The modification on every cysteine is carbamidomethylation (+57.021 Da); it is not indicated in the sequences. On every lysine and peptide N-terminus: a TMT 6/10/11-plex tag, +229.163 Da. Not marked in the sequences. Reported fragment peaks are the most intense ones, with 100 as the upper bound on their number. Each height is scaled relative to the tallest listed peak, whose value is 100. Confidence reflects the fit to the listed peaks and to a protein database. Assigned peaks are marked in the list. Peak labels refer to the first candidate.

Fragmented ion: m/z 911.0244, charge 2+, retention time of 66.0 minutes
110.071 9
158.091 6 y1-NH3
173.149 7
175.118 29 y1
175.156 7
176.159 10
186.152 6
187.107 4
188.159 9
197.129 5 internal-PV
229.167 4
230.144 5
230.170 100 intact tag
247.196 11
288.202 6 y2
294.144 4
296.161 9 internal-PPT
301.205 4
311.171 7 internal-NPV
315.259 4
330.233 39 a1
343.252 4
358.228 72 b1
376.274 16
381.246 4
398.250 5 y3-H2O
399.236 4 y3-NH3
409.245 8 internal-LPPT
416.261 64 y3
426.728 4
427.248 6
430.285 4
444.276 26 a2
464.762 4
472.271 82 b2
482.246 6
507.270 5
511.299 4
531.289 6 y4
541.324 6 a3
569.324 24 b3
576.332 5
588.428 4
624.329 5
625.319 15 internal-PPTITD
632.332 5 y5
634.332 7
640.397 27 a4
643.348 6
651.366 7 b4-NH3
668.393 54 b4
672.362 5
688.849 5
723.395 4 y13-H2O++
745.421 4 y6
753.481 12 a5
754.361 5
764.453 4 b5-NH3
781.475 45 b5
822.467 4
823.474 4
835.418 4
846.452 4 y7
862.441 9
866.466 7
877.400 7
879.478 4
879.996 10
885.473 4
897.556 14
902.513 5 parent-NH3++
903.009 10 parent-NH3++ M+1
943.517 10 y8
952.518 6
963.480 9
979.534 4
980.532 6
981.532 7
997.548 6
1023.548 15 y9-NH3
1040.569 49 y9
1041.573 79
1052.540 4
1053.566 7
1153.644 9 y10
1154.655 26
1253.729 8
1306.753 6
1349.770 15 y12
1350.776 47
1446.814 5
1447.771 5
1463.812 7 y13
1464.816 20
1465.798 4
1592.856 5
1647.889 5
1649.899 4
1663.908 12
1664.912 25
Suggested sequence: QNPVLPPTITDQIR
Posterior probability: 99%
PTMs: only the fixed ones
Molecular formula: C78[13C]4H138N21[15N]O24
Calculated monoisotopic mass: 1820.0359 Da
Mass error: -0.9 ppm
Explained intensity: 59%
Bonds covered: 13 of 13
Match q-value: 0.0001
From protein: General transcription factor IIH subunit 4 (Gtf2h4, O70422)
Protein positions: 380-393
Organism: Mus musculus

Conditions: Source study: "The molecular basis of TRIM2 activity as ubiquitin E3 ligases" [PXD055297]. Species in the dataset: Homo sapiens and Mus musculus. Conditions of this sample: method: TMT isobaric labelling, high pH reversed-phase fractionation, nanoLC-MS/MS DDA; fraction: fraction 11. The peptides result from digestion with trypsin. How were the ions fragmented? By HCD.